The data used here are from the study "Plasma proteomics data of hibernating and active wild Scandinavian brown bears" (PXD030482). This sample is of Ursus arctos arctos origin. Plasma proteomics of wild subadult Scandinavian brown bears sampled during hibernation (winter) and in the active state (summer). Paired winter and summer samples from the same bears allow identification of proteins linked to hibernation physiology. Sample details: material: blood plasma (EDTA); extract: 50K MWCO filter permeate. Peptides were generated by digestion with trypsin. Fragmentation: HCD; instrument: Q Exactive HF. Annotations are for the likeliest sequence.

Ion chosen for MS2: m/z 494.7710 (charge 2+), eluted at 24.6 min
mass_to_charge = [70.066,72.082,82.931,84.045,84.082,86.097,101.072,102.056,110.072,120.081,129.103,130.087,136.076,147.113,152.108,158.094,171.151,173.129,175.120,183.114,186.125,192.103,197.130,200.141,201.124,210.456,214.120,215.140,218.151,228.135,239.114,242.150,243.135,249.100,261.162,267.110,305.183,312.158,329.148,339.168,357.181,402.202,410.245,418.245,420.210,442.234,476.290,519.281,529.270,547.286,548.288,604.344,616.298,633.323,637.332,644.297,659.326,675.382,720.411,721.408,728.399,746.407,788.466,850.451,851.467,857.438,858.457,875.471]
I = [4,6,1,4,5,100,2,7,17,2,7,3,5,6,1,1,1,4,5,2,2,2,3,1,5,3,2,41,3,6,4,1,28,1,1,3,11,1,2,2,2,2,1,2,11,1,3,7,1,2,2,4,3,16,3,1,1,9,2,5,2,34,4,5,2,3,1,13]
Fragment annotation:
immonium V: 72.082
immonium E-18: 84.045
immonium K-17: 84.082
immonium L/I: 86.097
immonium E: 102.056
y1-18: 129.103
y1-17: 130.087
y1: 147.113
internal NV-28: 186.125
y2-18: 200.141
y2-17: 201.124
internal NV: 214.120
a2: 215.140
y2: 218.151
internal LN: 228.135
b2: 243.135
y3: 305.183
internal NVD: 329.148
internal ELN-18: 339.168
internal ELN: 357.181
y4-18: 402.202
y4: 420.210
internal LNVD: 442.234
y5: 519.281
y6-17: 616.298
y6: 633.323
y7-18: 728.399
y7: 746.407
y8-18: 857.438
Peptide call: LELNVDSAK
Reliability: 99%
Formula: C42H73N11O16; Calculated monoisotopic mass: 987.5237 Da; Share of listed intensity explained: 72%; Bonds covered: 7 of 8; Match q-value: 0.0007; Residues whose order the peaks leave open: L1-E2